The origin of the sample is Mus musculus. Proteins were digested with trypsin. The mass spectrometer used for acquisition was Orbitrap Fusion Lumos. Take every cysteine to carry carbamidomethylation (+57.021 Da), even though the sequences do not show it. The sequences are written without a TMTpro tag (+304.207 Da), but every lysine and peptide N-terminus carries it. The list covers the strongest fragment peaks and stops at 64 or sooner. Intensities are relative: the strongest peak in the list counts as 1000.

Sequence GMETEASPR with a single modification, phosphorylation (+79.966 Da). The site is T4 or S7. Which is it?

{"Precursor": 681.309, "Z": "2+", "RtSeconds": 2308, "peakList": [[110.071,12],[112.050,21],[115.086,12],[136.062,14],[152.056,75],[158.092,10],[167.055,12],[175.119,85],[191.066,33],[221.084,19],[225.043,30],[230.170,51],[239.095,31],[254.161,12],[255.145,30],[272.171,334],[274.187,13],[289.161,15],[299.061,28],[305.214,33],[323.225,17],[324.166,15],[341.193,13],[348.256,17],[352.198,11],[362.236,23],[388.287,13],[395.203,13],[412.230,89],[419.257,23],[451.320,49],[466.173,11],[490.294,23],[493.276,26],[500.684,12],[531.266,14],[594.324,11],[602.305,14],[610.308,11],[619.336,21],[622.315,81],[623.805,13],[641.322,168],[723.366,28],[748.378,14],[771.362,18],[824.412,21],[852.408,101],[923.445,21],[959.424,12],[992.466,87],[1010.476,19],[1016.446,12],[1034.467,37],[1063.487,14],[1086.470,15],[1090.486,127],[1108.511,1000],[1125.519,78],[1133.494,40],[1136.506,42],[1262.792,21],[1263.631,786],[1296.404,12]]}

The answer is S7, corresponding to GMETEAS(+79.97)PR. S7 fits b4 at 723.366, b5 at 852.408 and b6 at 923.445; the alternative, T4, fails to.

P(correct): 99%
Fragment ions: 272.171 is y2, 852.408 is b5, 412.230 is y4-H3PO4, 992.466 is b7-H3PO4, 175.119 is y1, 622.315 is b3, 305.214 is tag ion, 255.145 is y2-NH3, 723.366 is b4, 493.276 is b2, 362.236 is b1, 923.445 is b6, 824.412 is a5, 771.362 is y7-H3PO4, 341.193 is y3-H3PO4, 254.161 is y2-H2O, 594.324 is a3, 158.092 is y1-NH3